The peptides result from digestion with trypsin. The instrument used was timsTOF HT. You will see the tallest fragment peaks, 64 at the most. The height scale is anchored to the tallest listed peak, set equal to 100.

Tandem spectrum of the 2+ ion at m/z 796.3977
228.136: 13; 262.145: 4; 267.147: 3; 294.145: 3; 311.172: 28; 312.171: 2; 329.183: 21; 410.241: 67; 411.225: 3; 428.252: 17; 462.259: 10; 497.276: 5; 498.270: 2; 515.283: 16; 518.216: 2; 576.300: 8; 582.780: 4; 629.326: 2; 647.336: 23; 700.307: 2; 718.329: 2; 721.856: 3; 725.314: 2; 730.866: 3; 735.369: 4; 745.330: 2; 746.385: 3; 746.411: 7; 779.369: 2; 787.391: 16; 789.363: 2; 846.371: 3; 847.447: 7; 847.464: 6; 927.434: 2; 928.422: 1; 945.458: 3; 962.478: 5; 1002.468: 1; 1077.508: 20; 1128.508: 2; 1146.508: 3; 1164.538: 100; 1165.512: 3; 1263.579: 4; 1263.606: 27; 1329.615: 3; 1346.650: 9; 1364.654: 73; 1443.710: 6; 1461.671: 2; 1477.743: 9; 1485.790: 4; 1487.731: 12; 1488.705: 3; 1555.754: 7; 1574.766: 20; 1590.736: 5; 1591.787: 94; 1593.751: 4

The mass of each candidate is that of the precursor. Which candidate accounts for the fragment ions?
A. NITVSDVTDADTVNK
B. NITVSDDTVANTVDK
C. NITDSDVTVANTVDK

Option B, NITVSDDTVANTVDK. Matches (b and y ions) = 14 for A, 20 for B and 14 for C.

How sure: confident, 99%
Peak labels: y2+ +DK at 262.145, y4+ +TV at 462.259, y5+ +N at 576.300, y6+ +A at 647.336, y7+ +V at 746.411, y8+ +T at 847.447, y9+ +D at 962.478, y10+ +D at 1077.508, y11+ +S at 1164.538, y11++ at 582.780, y12+ +V at 1263.606, y13+ +T at 1364.654, y14+ +I at 1477.743, b2+ +NI at 228.136, b3+ +T at 329.183, b4+ +V at 428.252, b5+ +S at 515.283, b7+ +DD at 745.330, b8+ +T at 846.371, b9+ +V at 945.458, y6-H2O+ at 629.326, y13-H2O+ at 1346.650, y14-NH3++ at 730.866, b3-H2O+ at 311.172, b4-H2O+ at 410.241, b4-NH3+ at 411.225, b5-H2O+ at 497.276, b9-H2O+ at 927.434, b9-NH3+ at 928.422, p-H2O++ at 787.391, p+ at 1591.787